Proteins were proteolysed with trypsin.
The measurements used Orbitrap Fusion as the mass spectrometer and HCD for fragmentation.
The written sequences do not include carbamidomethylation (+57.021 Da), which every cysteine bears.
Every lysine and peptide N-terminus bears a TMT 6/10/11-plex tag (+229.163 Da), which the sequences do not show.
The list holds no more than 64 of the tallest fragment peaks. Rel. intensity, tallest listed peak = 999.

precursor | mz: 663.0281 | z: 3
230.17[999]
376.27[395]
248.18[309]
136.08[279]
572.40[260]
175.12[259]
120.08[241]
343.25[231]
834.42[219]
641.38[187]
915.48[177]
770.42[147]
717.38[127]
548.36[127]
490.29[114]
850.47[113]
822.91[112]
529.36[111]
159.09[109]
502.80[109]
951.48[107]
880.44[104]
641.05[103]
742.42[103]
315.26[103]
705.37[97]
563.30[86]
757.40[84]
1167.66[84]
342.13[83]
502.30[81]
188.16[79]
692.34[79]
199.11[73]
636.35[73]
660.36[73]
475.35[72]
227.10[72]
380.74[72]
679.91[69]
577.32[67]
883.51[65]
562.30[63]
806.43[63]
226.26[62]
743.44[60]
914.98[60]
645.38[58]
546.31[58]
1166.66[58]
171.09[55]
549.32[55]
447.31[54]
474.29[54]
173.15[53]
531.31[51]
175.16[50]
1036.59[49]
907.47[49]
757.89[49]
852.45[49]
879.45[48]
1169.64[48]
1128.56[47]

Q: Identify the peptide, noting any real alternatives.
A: LMGEGYAFEEVKR
How sure: very strong, 99%
Alternative assignments: none

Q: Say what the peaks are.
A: y1+ +R (175.12), y4++ +EVK (380.74), y6+ +FE (1036.59), y11++ (757.40), y12++ +M (822.91), b1+ +L (343.25), b2+ +M (474.29), b3+ +G (531.31), b4+ +E (660.36), b5+ +G (717.38), b6+ +Y (880.44), b7+ +A (951.48), a1+ (315.26), a6+ (852.45), imm(F) (120.08), imm(Y) (136.08), cleaved tag (230.17)

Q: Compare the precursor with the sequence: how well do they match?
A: Calculated m/z: 663.0290; error: -1.3 ppm.

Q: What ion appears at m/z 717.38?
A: Ion: b5+. m/z: 717.38. Corresponds to the first 5 residues (LMGEG), charge 1+.